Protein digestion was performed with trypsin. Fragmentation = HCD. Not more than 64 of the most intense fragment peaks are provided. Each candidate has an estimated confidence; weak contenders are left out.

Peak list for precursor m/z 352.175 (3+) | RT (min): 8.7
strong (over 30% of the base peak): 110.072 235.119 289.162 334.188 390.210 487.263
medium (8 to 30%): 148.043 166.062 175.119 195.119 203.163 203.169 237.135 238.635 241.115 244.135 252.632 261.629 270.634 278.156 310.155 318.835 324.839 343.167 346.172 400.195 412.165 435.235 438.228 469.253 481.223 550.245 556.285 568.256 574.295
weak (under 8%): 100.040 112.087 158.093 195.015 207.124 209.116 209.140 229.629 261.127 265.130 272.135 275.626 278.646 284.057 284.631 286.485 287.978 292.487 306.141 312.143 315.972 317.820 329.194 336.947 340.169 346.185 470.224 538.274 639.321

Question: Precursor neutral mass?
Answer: Using (m/z − 1.00728) × 3, the mass is 1053.503 Da.

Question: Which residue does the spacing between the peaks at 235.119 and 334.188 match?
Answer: The separation is 99.069, consistent with valine (V) at residue mass 99.068.

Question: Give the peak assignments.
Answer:
175.12 y1+
289.16 y2+
390.21 y3+
487.26 y4+
244.14 y4++
574.30 y5+
235.12 b2+
334.19 b3+
481.22 b4+
241.12 b4++
568.26 b5+
284.63 b5++
158.09 y1-NH3+
272.14 y2-NH3+
469.25 y4-H2O+
556.29 y5-H2O+
278.65 y5-H2O++
470.22 y8-H2O++
550.25 b5-H2O+
275.63 b5-H2O++
207.12 a2+
346.17 p-H2O+++
209.14 int HV-CO
237.14 int HV
110.07 immonium H
112.09 immonium R-NH3

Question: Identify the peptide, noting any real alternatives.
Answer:
1) PHVM[Oxidation]SPTNR, 0.99

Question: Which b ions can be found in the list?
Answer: b2, b3, b4 and b5.

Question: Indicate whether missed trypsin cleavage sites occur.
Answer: The peptide contains none.

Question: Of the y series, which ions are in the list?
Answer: y1, y2, y3, y4 and y5.

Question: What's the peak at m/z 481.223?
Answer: The peak at m/z 481.223 comes from b4+, that is, the first 4 residues (PHVM), charge 1+.